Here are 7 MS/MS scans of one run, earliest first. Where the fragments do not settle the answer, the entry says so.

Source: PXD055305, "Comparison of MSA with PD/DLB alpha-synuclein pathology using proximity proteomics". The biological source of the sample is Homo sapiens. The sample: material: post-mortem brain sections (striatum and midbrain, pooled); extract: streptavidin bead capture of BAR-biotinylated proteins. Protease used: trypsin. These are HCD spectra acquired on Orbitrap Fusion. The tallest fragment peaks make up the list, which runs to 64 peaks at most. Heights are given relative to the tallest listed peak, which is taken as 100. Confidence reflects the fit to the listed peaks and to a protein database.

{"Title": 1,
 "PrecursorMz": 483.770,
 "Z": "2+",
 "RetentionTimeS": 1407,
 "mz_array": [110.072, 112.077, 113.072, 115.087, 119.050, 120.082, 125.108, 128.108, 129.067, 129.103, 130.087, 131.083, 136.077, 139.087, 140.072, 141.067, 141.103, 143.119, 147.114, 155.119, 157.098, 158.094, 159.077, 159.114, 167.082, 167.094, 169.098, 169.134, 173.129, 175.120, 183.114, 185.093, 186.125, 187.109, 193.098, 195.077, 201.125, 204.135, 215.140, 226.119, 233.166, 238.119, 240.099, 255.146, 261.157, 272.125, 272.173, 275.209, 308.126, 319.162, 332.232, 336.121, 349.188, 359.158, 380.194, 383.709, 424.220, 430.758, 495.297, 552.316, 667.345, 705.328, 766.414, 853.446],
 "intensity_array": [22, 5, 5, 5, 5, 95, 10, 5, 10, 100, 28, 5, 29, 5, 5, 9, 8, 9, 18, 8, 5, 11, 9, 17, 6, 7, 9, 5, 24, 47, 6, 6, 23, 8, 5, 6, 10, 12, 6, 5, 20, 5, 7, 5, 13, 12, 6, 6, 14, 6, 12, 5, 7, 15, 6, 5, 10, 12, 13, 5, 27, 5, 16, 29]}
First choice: LSVD(+57.02)YGKK
Confidence in the match: 75%
Explained peaks: [(129.103, "y1-H2O+"), (853.446, "y7+"), (136.077, "immonium Y"), (130.087, "y1-NH3+"), (667.345, "y5+"), (173.129, "a2+"), (147.114, "y1+"), (766.414, "y6+"), (359.158, "int(SVD(+57.02))"), (495.297, "y4+"), (332.232, "y3+"), (201.125, "b2+"), (349.188, "int(YGK)"), (275.209, "y2+"), (183.114, "b2-H2O+"), (383.709, "y6++")]

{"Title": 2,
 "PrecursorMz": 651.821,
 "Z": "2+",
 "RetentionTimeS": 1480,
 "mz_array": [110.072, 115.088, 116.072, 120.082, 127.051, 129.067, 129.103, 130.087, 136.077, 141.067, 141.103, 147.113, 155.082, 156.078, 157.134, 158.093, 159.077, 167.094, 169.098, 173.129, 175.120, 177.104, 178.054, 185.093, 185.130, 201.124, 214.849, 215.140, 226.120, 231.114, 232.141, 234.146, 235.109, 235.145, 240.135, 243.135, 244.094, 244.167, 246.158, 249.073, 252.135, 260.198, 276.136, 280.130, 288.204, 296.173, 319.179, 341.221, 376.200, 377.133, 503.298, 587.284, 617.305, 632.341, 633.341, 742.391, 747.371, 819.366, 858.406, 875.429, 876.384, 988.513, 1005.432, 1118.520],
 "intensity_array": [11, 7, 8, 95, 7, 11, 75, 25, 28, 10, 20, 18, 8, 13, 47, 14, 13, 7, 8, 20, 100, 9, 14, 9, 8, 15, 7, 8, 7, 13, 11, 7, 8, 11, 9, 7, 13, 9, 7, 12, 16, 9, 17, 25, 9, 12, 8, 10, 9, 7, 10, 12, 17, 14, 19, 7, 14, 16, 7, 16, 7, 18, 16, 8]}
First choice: AIIE(+57.02)SDQEQGR
Confidence in the match: 65%
Next best: AIIESD(+57.02)QEQGR [10%]
Explained peaks (first sequence): [(175.120, "y1+"), (157.134, "a2+"), (617.305, "y5+"), (819.366, "y7+"), (1005.432, "y8+"), (158.093, "y1-NH3+"), (232.141, "y2+"), (1118.520, "y9+"), (185.130, "b2+")]

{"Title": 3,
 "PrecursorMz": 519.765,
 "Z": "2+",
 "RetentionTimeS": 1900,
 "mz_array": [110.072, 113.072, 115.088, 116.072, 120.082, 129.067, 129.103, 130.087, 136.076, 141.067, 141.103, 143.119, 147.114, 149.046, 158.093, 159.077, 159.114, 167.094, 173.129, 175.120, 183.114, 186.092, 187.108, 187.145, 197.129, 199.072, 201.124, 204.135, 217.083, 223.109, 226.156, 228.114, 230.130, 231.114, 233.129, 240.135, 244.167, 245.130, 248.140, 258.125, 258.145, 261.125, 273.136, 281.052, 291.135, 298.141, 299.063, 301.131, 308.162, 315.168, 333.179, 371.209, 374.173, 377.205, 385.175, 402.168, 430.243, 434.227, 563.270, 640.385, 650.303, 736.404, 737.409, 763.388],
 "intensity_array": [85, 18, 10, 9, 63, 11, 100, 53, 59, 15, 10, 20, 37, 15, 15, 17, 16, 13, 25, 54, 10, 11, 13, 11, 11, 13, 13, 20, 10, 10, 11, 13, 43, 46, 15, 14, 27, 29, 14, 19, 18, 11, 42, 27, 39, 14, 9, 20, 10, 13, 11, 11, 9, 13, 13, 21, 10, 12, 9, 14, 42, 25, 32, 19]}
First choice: QFLSETE(+57.02)K
Confidence in the match: 70%
Explained peaks: [(129.103, "y1-H2O+"), (120.082, "immonium F"), (130.087, "y1-NH3+"), (650.303, "y5+"), (273.136, "y4-H2O++"), (147.114, "y1+"), (763.388, "y6+"), (258.125, "b2-H2O+"), (248.140, "a2+"), (315.168, "y2-H2O+"), (434.227, "y3+"), (371.209, "b3-H2O+"), (333.179, "y2+"), (563.270, "y4+")]

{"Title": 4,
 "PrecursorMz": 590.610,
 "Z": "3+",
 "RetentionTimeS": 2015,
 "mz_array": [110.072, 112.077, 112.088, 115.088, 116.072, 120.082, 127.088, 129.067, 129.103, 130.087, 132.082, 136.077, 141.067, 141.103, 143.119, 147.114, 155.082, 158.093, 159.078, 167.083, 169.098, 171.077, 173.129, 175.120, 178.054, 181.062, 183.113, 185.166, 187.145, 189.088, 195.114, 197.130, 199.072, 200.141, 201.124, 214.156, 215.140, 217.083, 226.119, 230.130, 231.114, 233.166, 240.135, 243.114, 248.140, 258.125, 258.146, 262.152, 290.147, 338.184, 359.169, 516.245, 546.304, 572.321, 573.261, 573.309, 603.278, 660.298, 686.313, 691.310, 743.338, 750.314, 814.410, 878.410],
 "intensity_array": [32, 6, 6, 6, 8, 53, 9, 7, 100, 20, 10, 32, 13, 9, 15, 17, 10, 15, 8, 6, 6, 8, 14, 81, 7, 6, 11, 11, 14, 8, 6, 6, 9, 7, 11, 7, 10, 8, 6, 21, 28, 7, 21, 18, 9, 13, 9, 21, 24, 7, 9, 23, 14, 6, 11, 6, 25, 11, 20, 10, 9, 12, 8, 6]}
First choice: QFLSETE(+57.02)KM(+15.99)SPEDR
Confidence in the match: 35%
Next best: QFLSE(+57.02)TEKM(+15.99)SPEDR [35%]
Explained peaks (first sequence): [(175.120, "y1+"), (120.082, "immonium F"), (603.278, "y5+"), (290.147, "y2+"), (516.245, "y4+"), (686.313, "y6-CH4SO+"), (158.093, "y1-NH3+"), (258.125, "b2-H2O+"), (750.314, "y6+"), (691.310, "y11++"), (248.140, "a2+"), (814.410, "y7-CH4SO+"), (112.088, "immonium R-NH3"), (878.410, "y7+")]

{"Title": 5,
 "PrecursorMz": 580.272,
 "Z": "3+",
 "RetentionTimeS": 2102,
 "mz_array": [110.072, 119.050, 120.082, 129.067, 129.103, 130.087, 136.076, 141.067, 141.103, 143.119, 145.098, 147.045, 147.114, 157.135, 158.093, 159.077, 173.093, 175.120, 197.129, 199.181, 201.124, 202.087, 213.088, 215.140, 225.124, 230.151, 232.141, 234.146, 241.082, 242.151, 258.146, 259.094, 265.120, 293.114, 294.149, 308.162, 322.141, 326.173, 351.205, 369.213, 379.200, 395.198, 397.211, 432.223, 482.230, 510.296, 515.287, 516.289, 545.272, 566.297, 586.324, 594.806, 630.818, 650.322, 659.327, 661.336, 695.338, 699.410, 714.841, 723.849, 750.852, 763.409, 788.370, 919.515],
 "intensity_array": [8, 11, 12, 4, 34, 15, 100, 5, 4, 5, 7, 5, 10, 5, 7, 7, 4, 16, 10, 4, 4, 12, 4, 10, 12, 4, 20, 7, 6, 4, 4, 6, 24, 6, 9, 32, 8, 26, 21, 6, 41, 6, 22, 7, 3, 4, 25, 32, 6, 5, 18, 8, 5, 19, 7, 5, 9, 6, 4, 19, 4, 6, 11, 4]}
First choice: YEEEVLSRED(+57.02)AEGR
Confidence in the match: 40%
Next best: YEEEVLSRE(+57.02)DAEGR [30%]
Explained peaks (first sequence): [(136.076, "immonium Y"), (265.120, "a2+"), (232.141, "y2+"), (723.849, "y12++"), (650.322, "y11-H2O++"), (175.120, "y1+"), (788.370, "y13++"), (594.806, "y10++"), (432.223, "y4+"), (659.327, "y11++"), (158.093, "y1-NH3+"), (293.114, "b2+"), (545.272, "y9++"), (714.841, "y12-H2O++")]

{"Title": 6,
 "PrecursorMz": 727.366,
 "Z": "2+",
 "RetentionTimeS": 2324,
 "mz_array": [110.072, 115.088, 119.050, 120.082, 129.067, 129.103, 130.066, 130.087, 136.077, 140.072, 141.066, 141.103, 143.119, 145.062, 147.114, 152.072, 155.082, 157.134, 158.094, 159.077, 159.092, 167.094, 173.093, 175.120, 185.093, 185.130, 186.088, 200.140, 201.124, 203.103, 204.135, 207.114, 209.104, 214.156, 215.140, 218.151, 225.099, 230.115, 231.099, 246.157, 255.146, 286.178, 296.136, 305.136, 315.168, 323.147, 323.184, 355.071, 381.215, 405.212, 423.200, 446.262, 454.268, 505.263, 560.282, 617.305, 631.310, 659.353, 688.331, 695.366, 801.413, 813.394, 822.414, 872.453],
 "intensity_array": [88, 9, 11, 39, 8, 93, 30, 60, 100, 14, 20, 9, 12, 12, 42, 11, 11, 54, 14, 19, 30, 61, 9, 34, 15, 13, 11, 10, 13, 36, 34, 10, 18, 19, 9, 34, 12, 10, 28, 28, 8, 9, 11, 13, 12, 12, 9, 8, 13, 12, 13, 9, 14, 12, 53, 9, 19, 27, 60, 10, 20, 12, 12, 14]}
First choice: LD(+57.02)HKFDLM(+15.99)YAK
Confidence in the match: 25%
Next best: (+57.02)-LDHKFDLM(+15.99)YAK [25%]; LDH(+57.02)KFDLM(+15.99)YAK [20%]
Explained peaks (first sequence): [(136.077, "immonium Y"), (129.103, "y1-H2O+"), (110.072, "immonium H"), (130.087, "y1-NH3+"), (147.114, "y1+"), (120.082, "immonium F"), (218.151, "y2+"), (201.124, "y2-NH3+"), (381.215, "y3+"), (423.200, "b3+"), (813.394, "b6+"), (200.140, "y2-H2O+"), (695.366, "parent-CH4SO++")]

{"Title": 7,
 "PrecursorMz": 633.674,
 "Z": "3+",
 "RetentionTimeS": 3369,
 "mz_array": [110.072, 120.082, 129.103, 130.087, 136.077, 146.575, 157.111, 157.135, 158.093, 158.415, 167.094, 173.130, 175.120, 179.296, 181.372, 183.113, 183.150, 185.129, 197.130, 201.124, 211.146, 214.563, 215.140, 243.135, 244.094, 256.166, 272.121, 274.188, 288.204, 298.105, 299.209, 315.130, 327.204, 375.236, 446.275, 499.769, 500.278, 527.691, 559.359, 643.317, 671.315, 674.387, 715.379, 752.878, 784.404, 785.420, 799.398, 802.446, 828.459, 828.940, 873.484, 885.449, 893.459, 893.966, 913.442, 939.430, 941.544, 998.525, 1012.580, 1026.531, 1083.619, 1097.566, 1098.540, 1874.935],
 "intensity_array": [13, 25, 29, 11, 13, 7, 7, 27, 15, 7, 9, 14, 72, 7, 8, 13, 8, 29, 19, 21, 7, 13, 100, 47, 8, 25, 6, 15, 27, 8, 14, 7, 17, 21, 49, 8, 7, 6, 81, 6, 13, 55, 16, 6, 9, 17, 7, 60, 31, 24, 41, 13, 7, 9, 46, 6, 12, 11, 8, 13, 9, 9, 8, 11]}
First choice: LEVERD(+57.02)NLAQDLATVR
Confidence in the match: 40%
Next best: LEVE(+57.02)RDNLAQDLATVR [30%]
Explained peaks (first sequence): [(215.140, "a2+"), (559.359, "y5+"), (175.120, "y1+"), (802.446, "y7+"), (674.387, "y6+"), (446.275, "y4+"), (243.135, "b2+"), (913.442, "b7+"), (873.484, "y8+"), (185.129, "int(LA)"), (157.135, "int(LA-CO)"), (828.940, "y14++"), (375.236, "y3+"), (201.124, "int(TV)"), (785.420, "y7-NH3+"), (274.188, "y2+"), (158.093, "y1-NH3+"), (173.130, "int(TV-CO)"), (1026.531, "b8+"), (183.113, "int(TV-H2O)"), (885.449, "a7+"), (1097.566, "b9+"), (893.966, "y15++ isotope"), (244.094, "int(QD)"), (315.130, "int(AQD)"), (893.459, "y15++"), (799.398, "b6+"), (157.111, "y1-H2O+")]